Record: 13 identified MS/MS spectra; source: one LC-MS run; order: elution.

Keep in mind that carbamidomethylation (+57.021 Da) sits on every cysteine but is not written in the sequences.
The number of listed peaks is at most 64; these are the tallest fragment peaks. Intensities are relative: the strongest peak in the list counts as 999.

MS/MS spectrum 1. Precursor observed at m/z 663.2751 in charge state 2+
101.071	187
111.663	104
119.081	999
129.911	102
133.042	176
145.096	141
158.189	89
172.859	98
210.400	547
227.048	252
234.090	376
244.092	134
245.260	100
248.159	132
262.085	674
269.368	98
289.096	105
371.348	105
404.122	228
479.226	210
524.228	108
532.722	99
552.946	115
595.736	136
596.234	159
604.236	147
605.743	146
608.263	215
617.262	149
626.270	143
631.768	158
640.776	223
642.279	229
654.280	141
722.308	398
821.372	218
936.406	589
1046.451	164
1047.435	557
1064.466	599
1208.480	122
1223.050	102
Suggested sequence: TCQDVNECATK (confidence 99%)
Mods: only the fixed ones | Calculated mass: 1324.5388 Da | Share of listed intensity explained: 52% | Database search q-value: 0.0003
Ions assigned:
101.071	187	immonium Q
111.663	104	?
119.081	999	?
129.911	102	?
133.042	176	immonium C(cam)
145.096	141	?
158.189	89	?
172.859	98	?
210.400	547	?
227.048	252	?
234.090	376	a2
244.092	134	QD internal
245.260	100	?
248.159	132	y2
262.085	674	b2
269.368	98	?
289.096	105	CQ internal
371.348	105	?
404.122	228	CQD internal
479.226	210	y4
524.228	108	?
532.722	99	?
552.946	115	?
595.736	136	?
596.234	159	?
604.236	147	b5
605.743	146	?
608.263	215	y5
617.262	149	?
626.270	143	?
631.768	158	?
640.776	223	?
642.279	229	?
654.280	141	?
722.308	398	y6
821.372	218	y7
936.406	589	y8
1046.451	164	y9-H2O
1047.435	557	y9-NH3
1064.466	599	y9
1208.480	122	?
1223.050	102	?

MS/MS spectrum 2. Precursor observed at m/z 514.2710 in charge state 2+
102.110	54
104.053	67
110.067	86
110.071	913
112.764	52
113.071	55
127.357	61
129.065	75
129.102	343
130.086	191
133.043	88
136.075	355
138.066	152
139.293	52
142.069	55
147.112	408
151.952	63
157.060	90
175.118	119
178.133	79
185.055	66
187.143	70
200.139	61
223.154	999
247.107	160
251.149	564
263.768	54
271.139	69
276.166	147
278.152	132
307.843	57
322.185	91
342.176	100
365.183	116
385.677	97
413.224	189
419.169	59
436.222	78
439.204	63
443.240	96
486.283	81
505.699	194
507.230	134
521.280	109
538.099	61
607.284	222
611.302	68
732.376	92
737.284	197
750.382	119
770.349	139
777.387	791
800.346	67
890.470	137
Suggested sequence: HIAQAAASMK (confidence 99%)
Mods: none | Calculated mass: 1026.5280 Da | Share of listed intensity explained: 59% | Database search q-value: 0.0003
Ions assigned:
102.110	54	?
104.053	67	immonium M
110.067	86	?
110.071	913	immonium H
112.764	52	?
113.071	55	?
127.357	61	?
129.065	75	?
129.102	343	y1-H2O
130.086	191	y1-NH3
133.043	88	?
136.075	355	?
138.066	152	?
139.293	52	?
142.069	55	?
147.112	408	y1
151.952	63	?
157.060	90	?
175.118	119	?
178.133	79	?
185.055	66	?
187.143	70	?
200.139	61	?
223.154	999	a2
247.107	160	?
251.149	564	b2
263.768	54	?
271.139	69	AQA internal
276.166	147	?
278.152	132	y2
307.843	57	?
322.185	91	b3
342.176	100	AQAA internal
365.183	116	y3
385.677	97	?
413.224	189	?
419.169	59	?
436.222	78	y4
439.204	63	?
443.240	96	?
486.283	81	?
505.699	194	?
507.230	134	?
521.280	109	b5
538.099	61	?
607.284	222	?
611.302	68	?
732.376	92	b8-H2O
737.284	197	?
750.382	119	b8
770.349	139	?
777.387	791	y8
800.346	67	?
890.470	137	y9

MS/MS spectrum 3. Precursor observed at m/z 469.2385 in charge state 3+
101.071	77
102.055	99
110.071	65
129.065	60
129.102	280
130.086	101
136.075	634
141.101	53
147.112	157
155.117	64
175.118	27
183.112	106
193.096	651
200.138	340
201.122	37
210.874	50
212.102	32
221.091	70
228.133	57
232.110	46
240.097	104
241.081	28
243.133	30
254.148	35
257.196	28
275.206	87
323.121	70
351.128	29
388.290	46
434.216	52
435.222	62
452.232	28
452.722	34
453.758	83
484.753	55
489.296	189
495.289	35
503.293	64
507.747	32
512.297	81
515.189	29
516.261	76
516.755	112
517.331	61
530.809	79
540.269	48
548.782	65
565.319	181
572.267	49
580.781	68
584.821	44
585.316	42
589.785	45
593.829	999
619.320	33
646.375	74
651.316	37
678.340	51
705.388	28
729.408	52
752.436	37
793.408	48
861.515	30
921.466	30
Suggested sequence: NLEQQM(ox)EELKK (confidence 99%)
Mods: oxidation on M6 | Calculated mass: 1404.6919 Da | Share of listed intensity explained: 29% | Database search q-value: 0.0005
Ions assigned:
101.071	77	immonium Q
102.055	99	immonium E
110.071	65	?
129.065	60	?
129.102	280	y1-H2O
130.086	101	y1-NH3
136.075	634	?
141.101	53	?
147.112	157	y1
155.117	64	?
175.118	27	?
183.112	106	?
193.096	651	?
200.138	340	a2
201.122	37	?
210.874	50	?
212.102	32	?
221.091	70	?
228.133	57	b2
232.110	46	?
240.097	104	?
241.081	28	?
243.133	30	?
254.148	35	?
257.196	28	y2-H2O
275.206	87	y2
323.121	70	?
351.128	29	?
388.290	46	y3
434.216	52	?
435.222	62	?
452.232	28	y7-H2O^2
452.722	34	y7-NH3^2
453.758	83	?
484.753	55	?
489.296	189	?
495.289	35	?
503.293	64	?
507.747	32	?
512.297	81	?
515.189	29	?
516.261	76	y8-H2O^2
516.755	112	y8-NH3^2
517.331	61	y4
530.809	79	?
540.269	48	?
548.782	65	?
565.319	181	?
572.267	49	?
580.781	68	y9-H2O^2
584.821	44	?
585.316	42	?
589.785	45	y9^2
593.829	999	?
619.320	33	?
646.375	74	y5
651.316	37	?
678.340	51	?
705.388	28	?
729.408	52	y6-CH4SO
752.436	37	?
793.408	48	y6
861.515	30	?
921.466	30	y7

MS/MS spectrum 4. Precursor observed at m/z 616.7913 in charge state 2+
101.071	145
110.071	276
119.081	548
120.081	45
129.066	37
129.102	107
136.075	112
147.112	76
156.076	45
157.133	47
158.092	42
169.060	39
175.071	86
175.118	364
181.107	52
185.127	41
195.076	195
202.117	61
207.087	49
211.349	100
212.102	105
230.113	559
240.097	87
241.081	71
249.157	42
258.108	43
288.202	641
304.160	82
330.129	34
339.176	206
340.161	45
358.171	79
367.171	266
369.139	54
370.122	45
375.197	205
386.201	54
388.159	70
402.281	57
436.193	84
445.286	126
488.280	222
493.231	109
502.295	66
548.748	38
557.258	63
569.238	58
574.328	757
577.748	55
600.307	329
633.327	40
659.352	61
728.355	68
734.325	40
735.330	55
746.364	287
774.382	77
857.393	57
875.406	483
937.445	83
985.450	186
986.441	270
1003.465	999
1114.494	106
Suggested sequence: TQQEEELAER (confidence 99%)
Mods: none | Calculated mass: 1231.5681 Da | Share of listed intensity explained: 48% | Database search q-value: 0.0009
Ions assigned:
101.071	145	immonium Q
110.071	276	?
119.081	548	?
120.081	45	?
129.066	37	?
129.102	107	?
136.075	112	?
147.112	76	?
156.076	45	?
157.133	47	LA-CO internal
158.092	42	y1-NH3
169.060	39	?
175.071	86	?
175.118	364	y1
181.107	52	?
185.127	41	LA internal
195.076	195	?
202.117	61	a2
207.087	49	?
211.349	100	?
212.102	105	b2-H2O
230.113	559	b2
240.097	87	QE-H2O internal
241.081	71	?
249.157	42	?
258.108	43	QE internal
288.202	641	?
304.160	82	y2
330.129	34	?
339.176	206	?
340.161	45	b3-H2O
358.171	79	b3
367.171	266	?
369.139	54	?
370.122	45	?
375.197	205	y3
386.201	54	?
388.159	70	?
402.281	57	?
436.193	84	?
445.286	126	?
488.280	222	y4
493.231	109	y8-H2O^2
502.295	66	?
548.748	38	?
557.258	63	y9-H2O^2
569.238	58	?
574.328	757	?
577.748	55	?
600.307	329	?
633.327	40	?
659.352	61	?
728.355	68	y6-H2O
734.325	40	?
735.330	55	?
746.364	287	y6
774.382	77	?
857.393	57	y7-H2O
875.406	483	y7
937.445	83	?
985.450	186	y8-H2O
986.441	270	y8-NH3
1003.465	999	y8
1114.494	106	y9-NH3

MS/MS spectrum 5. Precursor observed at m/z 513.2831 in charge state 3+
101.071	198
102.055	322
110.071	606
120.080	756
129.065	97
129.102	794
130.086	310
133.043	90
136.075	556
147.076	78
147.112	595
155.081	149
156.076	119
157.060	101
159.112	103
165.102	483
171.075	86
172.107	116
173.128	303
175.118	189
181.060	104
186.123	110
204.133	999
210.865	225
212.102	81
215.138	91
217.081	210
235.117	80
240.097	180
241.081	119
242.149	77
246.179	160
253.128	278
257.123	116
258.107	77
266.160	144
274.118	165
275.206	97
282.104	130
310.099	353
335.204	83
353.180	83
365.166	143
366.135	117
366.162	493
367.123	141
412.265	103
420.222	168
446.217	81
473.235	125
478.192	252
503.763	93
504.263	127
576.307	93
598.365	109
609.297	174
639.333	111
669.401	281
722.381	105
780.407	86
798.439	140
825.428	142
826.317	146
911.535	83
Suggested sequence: QQIQELEASVHKK (confidence 99%)
Mods: none | Calculated mass: 1536.8260 Da | Share of listed intensity explained: 34% | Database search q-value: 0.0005
Ions assigned:
101.071	198	a1
102.055	322	immonium E
110.071	606	immonium H
120.080	756	?
129.065	97	?
129.102	794	y1-H2O
130.086	310	y1-NH3
133.043	90	?
136.075	556	?
147.076	78	?
147.112	595	y1
155.081	149	?
156.076	119	?
157.060	101	?
159.112	103	?
165.102	483	?
171.075	86	?
172.107	116	?
173.128	303	?
175.118	189	?
181.060	104	?
186.123	110	?
204.133	999	?
210.865	225	?
212.102	81	?
215.138	91	?
217.081	210	?
235.117	80	?
240.097	180	b2-NH3
241.081	119	?
242.149	77	?
246.179	160	?
253.128	278	?
257.123	116	b2
258.107	77	?
266.160	144	?
274.118	165	?
275.206	97	y2
282.104	130	?
310.099	353	?
335.204	83	y6^2
353.180	83	b3-NH3
365.166	143	?
366.135	117	?
366.162	493	?
367.123	141	?
412.265	103	y3
420.222	168	?
446.217	81	?
473.235	125	?
478.192	252	?
503.763	93	?
504.263	127	?
576.307	93	y10-NH3^2
598.365	109	y5
609.297	174	b5-H2O
639.333	111	?
669.401	281	y6
722.381	105	b6-H2O
780.407	86	?
798.439	140	y7
825.428	142	?
826.317	146	?
911.535	83	y8

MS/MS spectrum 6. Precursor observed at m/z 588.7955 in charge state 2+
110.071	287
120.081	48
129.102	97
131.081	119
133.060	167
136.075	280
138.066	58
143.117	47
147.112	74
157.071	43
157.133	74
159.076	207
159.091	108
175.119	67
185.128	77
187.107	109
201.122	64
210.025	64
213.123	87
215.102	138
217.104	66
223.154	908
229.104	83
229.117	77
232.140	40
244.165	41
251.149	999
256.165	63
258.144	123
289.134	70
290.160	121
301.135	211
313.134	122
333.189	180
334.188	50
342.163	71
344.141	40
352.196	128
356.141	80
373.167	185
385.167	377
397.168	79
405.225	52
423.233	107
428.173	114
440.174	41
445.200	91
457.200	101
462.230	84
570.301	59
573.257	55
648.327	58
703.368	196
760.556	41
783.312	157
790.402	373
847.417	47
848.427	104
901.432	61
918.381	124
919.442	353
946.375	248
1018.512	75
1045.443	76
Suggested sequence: SAVESLQETGR (confidence 99%)
Mods: none | Calculated mass: 1175.5782 Da | Share of listed intensity explained: 23% | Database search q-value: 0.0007
Ions assigned:
110.071	287	?
120.081	48	?
129.102	97	?
131.081	119	a2
133.060	167	?
136.075	280	?
138.066	58	?
143.117	47	?
147.112	74	?
157.071	43	?
157.133	74	?
159.076	207	b2
159.091	108	?
175.119	67	y1
185.128	77	?
187.107	109	?
201.122	64	?
210.025	64	?
213.123	87	?
215.102	138	?
217.104	66	?
223.154	908	?
229.104	83	?
229.117	77	?
232.140	40	y2
244.165	41	?
251.149	999	?
256.165	63	?
258.144	123	b3
289.134	70	?
290.160	121	?
301.135	211	?
313.134	122	?
333.189	180	y3
334.188	50	?
342.163	71	?
344.141	40	?
352.196	128	?
356.141	80	?
373.167	185	?
385.167	377	?
397.168	79	?
405.225	52	?
423.233	107	?
428.173	114	?
440.174	41	?
445.200	91	y4-NH3
457.200	101	?
462.230	84	y4
570.301	59	?
573.257	55	y5-NH3
648.327	58	?
703.368	196	y6
760.556	41	?
783.312	157	?
790.402	373	y7
847.417	47	?
848.427	104	?
901.432	61	y8-H2O
918.381	124	?
919.442	353	y8
946.375	248	?
1018.512	75	y9
1045.443	76	?

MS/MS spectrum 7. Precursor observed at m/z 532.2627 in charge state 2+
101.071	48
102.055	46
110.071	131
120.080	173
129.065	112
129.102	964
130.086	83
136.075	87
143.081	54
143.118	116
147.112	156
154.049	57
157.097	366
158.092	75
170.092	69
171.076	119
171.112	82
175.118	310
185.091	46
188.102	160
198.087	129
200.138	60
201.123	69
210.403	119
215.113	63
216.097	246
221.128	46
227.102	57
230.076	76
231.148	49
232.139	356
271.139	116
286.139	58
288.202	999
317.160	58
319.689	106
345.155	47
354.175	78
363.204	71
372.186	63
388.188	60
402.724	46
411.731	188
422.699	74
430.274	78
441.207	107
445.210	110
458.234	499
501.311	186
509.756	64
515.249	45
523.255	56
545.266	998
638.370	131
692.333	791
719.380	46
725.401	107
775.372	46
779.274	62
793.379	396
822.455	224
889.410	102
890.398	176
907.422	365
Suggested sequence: GVNTFSPEGR (confidence 99%)
Mods: none | Calculated mass: 1062.5094 Da | Share of listed intensity explained: 62% | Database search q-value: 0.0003
Ions assigned:
101.071	48	?
102.055	46	immonium E
110.071	131	?
120.080	173	immonium F
129.065	112	?
129.102	964	a2
130.086	83	?
136.075	87	?
143.081	54	?
143.118	116	?
147.112	156	?
154.049	57	?
157.097	366	b2
158.092	75	y1-NH3
170.092	69	?
171.076	119	?
171.112	82	?
175.118	310	y1
185.091	46	SP internal
188.102	160	NT-CO internal
198.087	129	NT-H2O internal
200.138	60	?
201.123	69	?
210.403	119	?
215.113	63	y2-NH3
216.097	246	NT internal
221.128	46	?
227.102	57	PE internal
230.076	76	?
231.148	49	?
232.139	356	y2
271.139	116	b3
286.139	58	?
288.202	999	?
317.160	58	?
319.689	106	?
345.155	47	?
354.175	78	b4-H2O
363.204	71	?
372.186	63	b4
388.188	60	y7-H2O^2
402.724	46	?
411.731	188	?
422.699	74	?
430.274	78	?
441.207	107	y4-NH3
445.210	110	y8-H2O^2
458.234	499	y4
501.311	186	?
509.756	64	?
515.249	45	?
523.255	56	precursor-H2O^2
545.266	998	y5
638.370	131	?
692.333	791	y6
719.380	46	?
725.401	107	?
775.372	46	y7-H2O
779.274	62	?
793.379	396	y7
822.455	224	?
889.410	102	?
890.398	176	y8-NH3
907.422	365	y8

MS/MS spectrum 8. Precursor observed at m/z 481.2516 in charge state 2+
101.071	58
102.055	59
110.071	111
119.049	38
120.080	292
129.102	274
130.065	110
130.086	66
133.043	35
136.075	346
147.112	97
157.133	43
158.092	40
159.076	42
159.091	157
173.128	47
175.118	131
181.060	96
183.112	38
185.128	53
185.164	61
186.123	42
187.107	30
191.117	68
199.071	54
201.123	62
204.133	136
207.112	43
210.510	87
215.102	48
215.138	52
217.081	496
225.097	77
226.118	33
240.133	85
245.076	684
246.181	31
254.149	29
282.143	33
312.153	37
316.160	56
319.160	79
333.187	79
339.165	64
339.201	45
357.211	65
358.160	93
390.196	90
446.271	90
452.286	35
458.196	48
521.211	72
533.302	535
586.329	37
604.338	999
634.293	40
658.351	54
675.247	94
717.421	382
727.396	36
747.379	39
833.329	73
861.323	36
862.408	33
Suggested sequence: DEIASLSAR (confidence 99%)
Mods: none | Calculated mass: 960.4876 Da | Share of listed intensity explained: 53% | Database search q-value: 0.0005
Ions assigned:
101.071	58	?
102.055	59	immonium E
110.071	111	?
119.049	38	?
120.080	292	?
129.102	274	?
130.065	110	?
130.086	66	?
133.043	35	?
136.075	346	?
147.112	97	?
157.133	43	IA-CO internal
158.092	40	y1-NH3
159.076	42	AS internal
159.091	157	?
173.128	47	SL-CO internal
175.118	131	y1
181.060	96	?
183.112	38	SL-H2O internal
185.128	53	IA internal
185.164	61	?
186.123	42	?
187.107	30	?
191.117	68	?
199.071	54	?
201.123	62	SL internal
204.133	136	?
207.112	43	?
210.510	87	?
215.102	48	?
215.138	52	?
217.081	496	a2
225.097	77	?
226.118	33	?
240.133	85	?
245.076	684	b2
246.181	31	?
254.149	29	?
282.143	33	?
312.153	37	?
316.160	56	y3-NH3
319.160	79	?
333.187	79	y3
339.165	64	?
339.201	45	?
357.211	65	?
358.160	93	b3
390.196	90	?
446.271	90	y4
452.286	35	?
458.196	48	?
521.211	72	?
533.302	535	y5
586.329	37	y6-H2O
604.338	999	y6
634.293	40	?
658.351	54	?
675.247	94	?
717.421	382	y7
727.396	36	?
747.379	39	?
833.329	73	?
861.323	36	?
862.408	33	?
Likely also present: VDLIGCRE, 2+, precursor 481.24. Ions: 215.102 is b2; 521.211 is y4; 634.293 is y5; 747.379 is y6; 862.408 is y7

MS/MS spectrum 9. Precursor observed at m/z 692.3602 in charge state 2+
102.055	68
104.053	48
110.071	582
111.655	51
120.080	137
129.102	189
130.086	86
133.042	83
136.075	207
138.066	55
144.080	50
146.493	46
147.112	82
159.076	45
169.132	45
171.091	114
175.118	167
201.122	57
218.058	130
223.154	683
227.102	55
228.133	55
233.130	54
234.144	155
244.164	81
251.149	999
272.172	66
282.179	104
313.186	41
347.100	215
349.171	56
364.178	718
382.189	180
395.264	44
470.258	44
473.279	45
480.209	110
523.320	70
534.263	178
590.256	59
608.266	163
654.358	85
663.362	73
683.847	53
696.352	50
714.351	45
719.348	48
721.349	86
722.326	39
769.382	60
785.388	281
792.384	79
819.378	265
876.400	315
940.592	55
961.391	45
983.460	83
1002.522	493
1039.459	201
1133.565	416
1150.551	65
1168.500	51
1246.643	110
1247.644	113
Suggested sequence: HLMPLAIQMDSK (confidence 99%)
Mods: none | Calculated mass: 1382.7050 Da | Share of listed intensity explained: 62% | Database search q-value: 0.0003
Ions assigned:
102.055	68	?
104.053	48	immonium M
110.071	582	immonium H
111.655	51	?
120.080	137	?
129.102	189	y1-H2O
130.086	86	y1-NH3
133.042	83	?
136.075	207	?
138.066	55	?
144.080	50	?
146.493	46	?
147.112	82	y1
159.076	45	?
169.132	45	?
171.091	114	?
175.118	167	?
201.122	57	?
218.058	130	?
223.154	683	a2
227.102	55	?
228.133	55	?
233.130	54	?
234.144	155	y2
244.164	81	?
251.149	999	b2
272.172	66	?
282.179	104	PLA internal
313.186	41	AIQ internal
347.100	215	?
349.171	56	y3
364.178	718	b3-H2O
382.189	180	b3
395.264	44	PLAI internal
470.258	44	?
473.279	45	?
480.209	110	y4
523.320	70	PLAIQ internal
534.263	178	?
590.256	59	y5-H2O
608.266	163	y5
654.358	85	PLAIQM internal
663.362	73	b6
683.847	53	precursor-NH3^2
696.352	50	?
714.351	45	?
719.348	48	?
721.349	86	y6
722.326	39	?
769.382	60	?
785.388	281	?
792.384	79	y7
819.378	265	?
876.400	315	?
940.592	55	?
961.391	45	?
983.460	83	?
1002.522	493	y9
1039.459	201	?
1133.565	416	y10
1150.551	65	?
1168.500	51	?
1246.643	110	y11
1247.644	113	y11+i

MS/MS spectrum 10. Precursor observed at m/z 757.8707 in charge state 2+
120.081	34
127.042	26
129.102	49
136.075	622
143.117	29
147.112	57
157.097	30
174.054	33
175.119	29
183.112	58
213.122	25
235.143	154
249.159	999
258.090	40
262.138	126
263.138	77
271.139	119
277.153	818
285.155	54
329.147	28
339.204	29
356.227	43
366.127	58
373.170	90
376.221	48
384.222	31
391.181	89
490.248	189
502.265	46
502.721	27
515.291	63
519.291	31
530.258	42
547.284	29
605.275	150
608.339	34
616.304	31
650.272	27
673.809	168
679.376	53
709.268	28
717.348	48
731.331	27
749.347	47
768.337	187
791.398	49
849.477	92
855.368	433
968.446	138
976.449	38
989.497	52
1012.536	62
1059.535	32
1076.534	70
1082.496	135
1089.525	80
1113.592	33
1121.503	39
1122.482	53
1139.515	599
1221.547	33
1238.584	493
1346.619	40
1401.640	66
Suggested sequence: IYVGNLSYDVEDK (confidence 99%)
Mods: none | Calculated mass: 1513.7300 Da | Share of listed intensity explained: 80% | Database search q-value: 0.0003
Ions assigned:
120.081	34	?
127.042	26	?
129.102	49	y1-H2O
136.075	622	immonium Y
143.117	29	?
147.112	57	y1
157.097	30	VG internal
174.054	33	?
175.119	29	?
183.112	58	?
213.122	25	?
235.143	154	YV-CO internal
249.159	999	a2
258.090	40	?
262.138	126	y2
263.138	77	YV internal
271.139	119	VGN internal
277.153	818	b2
285.155	54	GNL internal
329.147	28	?
339.204	29	?
356.227	43	?
366.127	58	SYD internal
373.170	90	y3-H2O
376.221	48	b3
384.222	31	VGNL internal
391.181	89	y3
490.248	189	y4
502.265	46	?
502.721	27	?
515.291	63	?
519.291	31	a5
530.258	42	b5-NH3
547.284	29	b5
605.275	150	y5
608.339	34	?
616.304	31	?
650.272	27	?
673.809	168	?
679.376	53	?
709.268	28	?
717.348	48	?
731.331	27	?
749.347	47	?
768.337	187	y6
791.398	49	?
849.477	92	?
855.368	433	y7
968.446	138	y8
976.449	38	?
989.497	52	?
1012.536	62	?
1059.535	32	?
1076.534	70	?
1082.496	135	y9
1089.525	80	?
1113.592	33	?
1121.503	39	y10-H2O
1122.482	53	y10-NH3
1139.515	599	y10
1221.547	33	y11-NH3
1238.584	493	y11
1346.619	40	?
1401.640	66	y12

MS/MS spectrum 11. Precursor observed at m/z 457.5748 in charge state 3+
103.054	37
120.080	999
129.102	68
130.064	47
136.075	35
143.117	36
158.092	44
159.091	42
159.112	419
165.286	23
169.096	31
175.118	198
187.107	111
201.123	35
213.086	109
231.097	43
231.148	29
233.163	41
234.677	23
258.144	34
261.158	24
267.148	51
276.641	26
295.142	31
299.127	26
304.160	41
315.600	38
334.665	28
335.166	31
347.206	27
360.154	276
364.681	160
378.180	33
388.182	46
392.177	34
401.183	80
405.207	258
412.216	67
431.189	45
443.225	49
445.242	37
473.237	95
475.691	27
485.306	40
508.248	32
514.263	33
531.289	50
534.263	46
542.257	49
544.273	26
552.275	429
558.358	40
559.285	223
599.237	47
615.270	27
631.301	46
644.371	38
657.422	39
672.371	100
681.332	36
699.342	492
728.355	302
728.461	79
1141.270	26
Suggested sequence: KAPDFIFFTER (confidence 99%)
Mods: none | Calculated mass: 1369.7030 Da | Share of listed intensity explained: 63% | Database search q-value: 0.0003
Ions assigned:
103.054	37	?
120.080	999	immonium F
129.102	68	?
130.064	47	?
136.075	35	?
143.117	36	?
158.092	44	y1-NH3
159.091	42	?
159.112	419	?
165.286	23	?
169.096	31	AP internal
175.118	198	y1
187.107	111	?
201.123	35	?
213.086	109	PD internal
231.097	43	TE internal
231.148	29	?
233.163	41	FI-CO internal
234.677	23	?
258.144	34	?
261.158	24	FI internal
267.148	51	FF-CO internal
276.641	26	y4^2
295.142	31	FF internal
299.127	26	?
304.160	41	y2
315.600	38	?
334.665	28	?
335.166	31	?
347.206	27	?
360.154	276	PDF internal
364.681	160	?
378.180	33	?
388.182	46	y3-NH3
392.177	34	?
401.183	80	?
405.207	258	y3
412.216	67	b4
431.189	45	APDF internal
443.225	49	?
445.242	37	?
473.237	95	PDFI internal
475.691	27	?
485.306	40	?
508.248	32	?
514.263	33	?
531.289	50	a5
534.263	46	y4-H2O
542.257	49	b5-NH3
544.273	26	?
552.275	429	y4
558.358	40	?
559.285	223	b5
599.237	47	?
615.270	27	?
631.301	46	?
644.371	38	a6
657.422	39	?
672.371	100	b6
681.332	36	y5-H2O
699.342	492	y5
728.355	302	?
728.461	79	?
1141.270	26	?

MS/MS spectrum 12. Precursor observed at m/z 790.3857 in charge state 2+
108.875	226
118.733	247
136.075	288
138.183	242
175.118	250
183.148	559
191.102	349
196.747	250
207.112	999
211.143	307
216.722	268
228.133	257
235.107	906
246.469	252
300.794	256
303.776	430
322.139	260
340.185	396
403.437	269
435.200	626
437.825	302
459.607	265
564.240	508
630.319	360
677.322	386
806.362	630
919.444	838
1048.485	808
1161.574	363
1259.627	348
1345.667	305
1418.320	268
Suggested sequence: SFSPLELEIECQK (confidence 99%)
Mods: only the fixed ones | Calculated mass: 1578.7600 Da | Share of listed intensity explained: 61% | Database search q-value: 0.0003
Ions assigned:
108.875	226	?
118.733	247	?
136.075	288	?
138.183	242	?
175.118	250	?
183.148	559	PL-CO internal
191.102	349	?
196.747	250	?
207.112	999	a2
211.143	307	PL internal
216.722	268	?
228.133	257	?
235.107	906	b2
246.469	252	?
300.794	256	?
303.776	430	?
322.139	260	b3
340.185	396	PLE internal
403.437	269	?
435.200	626	y3
437.825	302	?
459.607	265	?
564.240	508	y4
630.319	360	?
677.322	386	y5
806.362	630	y6
919.444	838	y7
1048.485	808	y8
1161.574	363	y9
1259.627	348	?
1345.667	305	y11
1418.320	268	?

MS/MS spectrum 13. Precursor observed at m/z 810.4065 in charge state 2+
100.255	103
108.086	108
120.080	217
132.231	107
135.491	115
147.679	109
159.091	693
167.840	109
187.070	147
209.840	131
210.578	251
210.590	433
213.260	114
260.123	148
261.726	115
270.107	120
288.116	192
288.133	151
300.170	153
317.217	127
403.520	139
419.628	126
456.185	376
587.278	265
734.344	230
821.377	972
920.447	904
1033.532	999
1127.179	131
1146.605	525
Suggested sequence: DATWLLVSCQEGLK (confidence 99%)
Mods: only the fixed ones | Calculated mass: 1618.8025 Da | Share of listed intensity explained: 72% | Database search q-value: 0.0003
Ions assigned:
100.255	103	?
108.086	108	?
120.080	217	?
132.231	107	?
135.491	115	?
147.679	109	?
159.091	693	immonium W
167.840	109	?
187.070	147	b2
209.840	131	?
210.578	251	?
210.590	433	?
213.260	114	?
260.123	148	a3
261.726	115	?
270.107	120	b3-H2O
288.116	192	b3
288.133	151	TW internal
300.170	153	WL internal
317.217	127	y3
403.520	139	?
419.628	126	?
456.185	376	b4-H2O
587.278	265	b5
734.344	230	y6
821.377	972	y7
920.447	904	y8
1033.532	999	y9
1127.179	131	?
1146.605	525	y10

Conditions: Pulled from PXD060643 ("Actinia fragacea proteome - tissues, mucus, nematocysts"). Organism of origin: Actinia fragacea. Enzyme used for proteolysis: trypsin. Tandem mass spectra were obtained on Q Exactive HF.